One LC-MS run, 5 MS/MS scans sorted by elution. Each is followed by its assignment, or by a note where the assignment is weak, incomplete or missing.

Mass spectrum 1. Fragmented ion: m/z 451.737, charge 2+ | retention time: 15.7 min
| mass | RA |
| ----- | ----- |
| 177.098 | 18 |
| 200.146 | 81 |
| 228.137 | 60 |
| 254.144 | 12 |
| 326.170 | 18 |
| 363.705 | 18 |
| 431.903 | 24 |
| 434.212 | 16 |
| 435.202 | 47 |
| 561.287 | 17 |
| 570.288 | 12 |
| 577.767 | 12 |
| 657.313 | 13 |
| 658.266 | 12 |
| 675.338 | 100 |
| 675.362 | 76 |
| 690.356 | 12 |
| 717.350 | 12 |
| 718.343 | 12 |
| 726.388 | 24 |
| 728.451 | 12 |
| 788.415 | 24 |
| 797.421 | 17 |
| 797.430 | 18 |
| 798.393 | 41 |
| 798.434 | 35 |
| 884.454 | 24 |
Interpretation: unassigned

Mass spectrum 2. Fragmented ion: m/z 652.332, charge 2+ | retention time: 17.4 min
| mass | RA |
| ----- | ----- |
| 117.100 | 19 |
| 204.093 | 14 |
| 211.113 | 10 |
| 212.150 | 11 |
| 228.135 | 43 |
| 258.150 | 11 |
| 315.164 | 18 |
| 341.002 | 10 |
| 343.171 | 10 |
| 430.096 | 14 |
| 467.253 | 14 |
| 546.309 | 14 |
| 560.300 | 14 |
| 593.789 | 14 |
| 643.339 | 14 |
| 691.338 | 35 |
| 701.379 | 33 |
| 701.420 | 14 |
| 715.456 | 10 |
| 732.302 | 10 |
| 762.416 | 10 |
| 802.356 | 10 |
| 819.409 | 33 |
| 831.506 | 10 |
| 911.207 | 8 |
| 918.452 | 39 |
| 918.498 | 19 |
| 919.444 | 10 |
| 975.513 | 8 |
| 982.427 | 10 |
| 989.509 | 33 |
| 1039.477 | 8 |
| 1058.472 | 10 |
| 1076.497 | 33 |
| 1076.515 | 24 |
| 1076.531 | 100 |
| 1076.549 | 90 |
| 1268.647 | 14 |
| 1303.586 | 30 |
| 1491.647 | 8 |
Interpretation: VQSAVQMNEAVK
Probability: 0.90
Ions assigned: 1076.549: y10; 228.135: b2; 691.338: y6; 819.409: y7; 989.509: y9; 315.164: b3; 560.300: y5; 643.339: parent-H2O++; 467.253: b5-H2O; 593.789: y11-H2O++

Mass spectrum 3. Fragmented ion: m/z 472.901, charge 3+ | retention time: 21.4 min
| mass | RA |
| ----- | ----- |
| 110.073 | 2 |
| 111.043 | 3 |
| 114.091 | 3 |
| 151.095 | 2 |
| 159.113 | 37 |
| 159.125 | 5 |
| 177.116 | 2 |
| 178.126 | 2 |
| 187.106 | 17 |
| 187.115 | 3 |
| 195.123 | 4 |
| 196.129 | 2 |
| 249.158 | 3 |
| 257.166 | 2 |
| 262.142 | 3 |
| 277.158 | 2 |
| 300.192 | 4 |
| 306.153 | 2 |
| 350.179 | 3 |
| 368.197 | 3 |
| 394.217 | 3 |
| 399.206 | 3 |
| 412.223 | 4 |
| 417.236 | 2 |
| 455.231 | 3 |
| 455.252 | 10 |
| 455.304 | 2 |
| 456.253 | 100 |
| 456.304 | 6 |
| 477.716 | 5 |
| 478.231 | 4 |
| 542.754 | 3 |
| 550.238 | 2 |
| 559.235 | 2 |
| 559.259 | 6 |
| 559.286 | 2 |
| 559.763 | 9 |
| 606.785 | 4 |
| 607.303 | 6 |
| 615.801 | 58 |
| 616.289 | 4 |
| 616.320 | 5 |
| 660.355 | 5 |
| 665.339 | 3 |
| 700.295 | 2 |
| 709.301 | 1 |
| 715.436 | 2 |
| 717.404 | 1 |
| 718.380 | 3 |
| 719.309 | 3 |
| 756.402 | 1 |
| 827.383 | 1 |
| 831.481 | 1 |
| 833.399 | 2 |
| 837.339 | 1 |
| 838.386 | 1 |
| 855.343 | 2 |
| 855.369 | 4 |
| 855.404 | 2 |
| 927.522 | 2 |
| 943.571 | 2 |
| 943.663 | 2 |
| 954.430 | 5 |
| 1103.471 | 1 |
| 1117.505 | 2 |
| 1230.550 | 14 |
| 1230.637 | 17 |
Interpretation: SVLYVHFGDHDK
Probability: 0.80
Ions assigned: 615.801: y10++; 159.113: a2; 187.106: b2; 559.259: y9++; 954.430: y8; 477.716: y8++; 606.785: y10-H2O++; 855.369: y7; 300.192: b3; 399.206: y3; 262.142: y2; 665.339: y11++; 700.295: y6-H2O; 110.073: Imm-H; 1117.505: y9

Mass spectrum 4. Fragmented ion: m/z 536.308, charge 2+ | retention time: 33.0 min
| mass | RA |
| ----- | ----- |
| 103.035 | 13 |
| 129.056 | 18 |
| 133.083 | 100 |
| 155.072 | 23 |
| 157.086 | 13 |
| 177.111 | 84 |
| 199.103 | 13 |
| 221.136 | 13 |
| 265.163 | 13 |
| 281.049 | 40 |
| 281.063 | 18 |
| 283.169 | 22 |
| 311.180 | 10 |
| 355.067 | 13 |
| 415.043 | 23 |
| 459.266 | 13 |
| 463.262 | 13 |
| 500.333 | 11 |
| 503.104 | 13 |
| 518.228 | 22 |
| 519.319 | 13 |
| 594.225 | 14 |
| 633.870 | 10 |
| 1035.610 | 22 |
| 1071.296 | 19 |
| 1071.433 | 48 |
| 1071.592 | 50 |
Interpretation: no reliable match

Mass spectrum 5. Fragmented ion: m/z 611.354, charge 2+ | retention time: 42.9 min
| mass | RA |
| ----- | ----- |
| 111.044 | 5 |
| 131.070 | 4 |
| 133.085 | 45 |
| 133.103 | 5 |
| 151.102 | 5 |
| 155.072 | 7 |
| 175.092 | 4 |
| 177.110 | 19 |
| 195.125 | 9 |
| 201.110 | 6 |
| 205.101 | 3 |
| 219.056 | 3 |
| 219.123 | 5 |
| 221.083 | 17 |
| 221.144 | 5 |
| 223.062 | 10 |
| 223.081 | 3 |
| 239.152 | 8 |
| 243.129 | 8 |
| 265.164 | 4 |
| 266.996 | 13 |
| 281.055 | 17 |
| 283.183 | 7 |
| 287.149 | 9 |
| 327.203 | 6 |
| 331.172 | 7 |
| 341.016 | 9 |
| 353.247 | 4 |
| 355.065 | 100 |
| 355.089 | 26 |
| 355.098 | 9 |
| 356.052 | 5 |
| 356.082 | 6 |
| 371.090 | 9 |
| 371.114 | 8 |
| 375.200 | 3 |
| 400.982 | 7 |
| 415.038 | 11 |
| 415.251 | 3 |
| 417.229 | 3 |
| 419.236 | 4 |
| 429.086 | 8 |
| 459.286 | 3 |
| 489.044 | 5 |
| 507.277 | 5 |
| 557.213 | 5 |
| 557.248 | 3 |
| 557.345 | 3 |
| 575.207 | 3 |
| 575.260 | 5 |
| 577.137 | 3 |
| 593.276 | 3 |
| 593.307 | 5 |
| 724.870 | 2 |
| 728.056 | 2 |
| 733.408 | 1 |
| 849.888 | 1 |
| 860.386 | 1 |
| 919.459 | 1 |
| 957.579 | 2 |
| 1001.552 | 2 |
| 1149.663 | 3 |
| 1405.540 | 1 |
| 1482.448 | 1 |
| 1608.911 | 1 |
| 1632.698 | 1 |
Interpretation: no confident match

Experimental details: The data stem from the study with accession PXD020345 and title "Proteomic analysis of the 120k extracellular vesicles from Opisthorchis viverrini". The sample material stems from Opisthorchis viverrini. Experimental condition: material: 120k extracellular vesicles from adult worm excretory/secretory products; medium: RPMI 1640 with 1% glucose; fraction: gel slice 4. Digestion of the proteins employed trypsin. Instrument used: TripleTOF 6600.